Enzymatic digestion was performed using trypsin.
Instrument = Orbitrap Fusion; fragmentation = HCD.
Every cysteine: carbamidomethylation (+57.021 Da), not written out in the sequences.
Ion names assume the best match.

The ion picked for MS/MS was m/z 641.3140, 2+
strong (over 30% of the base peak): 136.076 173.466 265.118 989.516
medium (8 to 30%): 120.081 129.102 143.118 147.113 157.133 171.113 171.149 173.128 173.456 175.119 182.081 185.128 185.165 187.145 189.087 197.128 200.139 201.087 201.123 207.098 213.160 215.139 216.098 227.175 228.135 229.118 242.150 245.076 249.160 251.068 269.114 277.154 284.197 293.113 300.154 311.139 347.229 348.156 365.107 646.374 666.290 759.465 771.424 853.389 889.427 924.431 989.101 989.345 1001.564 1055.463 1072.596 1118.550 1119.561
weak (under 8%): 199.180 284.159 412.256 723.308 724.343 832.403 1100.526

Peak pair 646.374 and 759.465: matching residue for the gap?
That is a gap of 113.091, so it matches leucine or isoleucine (L/I) (residue mass 113.084).

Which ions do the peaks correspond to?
[(147.11, "y1 +K"), (347.23, "y3 +SI"), (646.37, "y6 +DAL"), (759.47, "y7 +I"), (989.52, "y9 +DD"), (1118.55, "y10 +E"), (293.11, "b2 +YE"), (129.10, "y1-18"), (265.12, "a2"), (300.15, "int(IDA)"), (136.08, "imm Y")]

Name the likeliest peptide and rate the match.
1. YEDDIDALSIK	99%

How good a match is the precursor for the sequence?
theoretical_mz=641.3141; error=-0.1 ppm.

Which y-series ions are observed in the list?
y1, y3, y6, y7, y9 and y10.